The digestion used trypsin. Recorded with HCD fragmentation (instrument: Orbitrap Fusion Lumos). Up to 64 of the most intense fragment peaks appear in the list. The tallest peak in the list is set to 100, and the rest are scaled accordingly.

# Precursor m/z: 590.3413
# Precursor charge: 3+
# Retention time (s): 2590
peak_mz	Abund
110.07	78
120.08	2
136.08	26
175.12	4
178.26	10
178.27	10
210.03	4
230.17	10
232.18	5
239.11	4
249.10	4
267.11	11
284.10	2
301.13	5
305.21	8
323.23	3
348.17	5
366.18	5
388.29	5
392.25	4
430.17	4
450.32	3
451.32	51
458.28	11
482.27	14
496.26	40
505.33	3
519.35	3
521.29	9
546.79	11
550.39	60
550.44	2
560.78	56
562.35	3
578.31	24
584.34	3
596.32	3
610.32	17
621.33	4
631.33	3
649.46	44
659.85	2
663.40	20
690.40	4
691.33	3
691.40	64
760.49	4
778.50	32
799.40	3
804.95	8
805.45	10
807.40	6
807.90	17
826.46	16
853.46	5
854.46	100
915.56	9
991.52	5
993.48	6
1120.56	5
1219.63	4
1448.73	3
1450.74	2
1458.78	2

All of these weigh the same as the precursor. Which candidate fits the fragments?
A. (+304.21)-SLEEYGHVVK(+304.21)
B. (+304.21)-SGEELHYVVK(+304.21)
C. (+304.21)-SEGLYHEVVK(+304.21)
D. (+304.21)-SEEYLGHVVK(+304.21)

C, which is (+304.21)-SEGLYHEVVK(+304.21). Matched b and y ions: 10 for A, 10 for B, 18 for C and 10 for D.

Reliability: 0.99
What each peak is: imm. H 110.07, imm. Y 136.08, HE-CO internal 239.11, HE-H2O internal 249.10, HE internal 267.11, YH internal 301.13, tag ion 305.21, HEV-H2O internal 348.17, HEV internal 366.18, b1 392.25, YHE internal 430.17, y1 451.32, y5++ 458.28, b6++ 496.26, b2 521.29, y2 550.39, b7++ 560.78, b3 578.31, precursor-H2O+++ 584.34, b8++ 610.32, y3 649.46, b9++ 659.85, a4 663.40, b4 691.40, y4-H2O 760.49, y4 778.50, a5 826.46, b5 854.46, y5 915.56, b6 991.52, b7 1120.56, b8 1219.63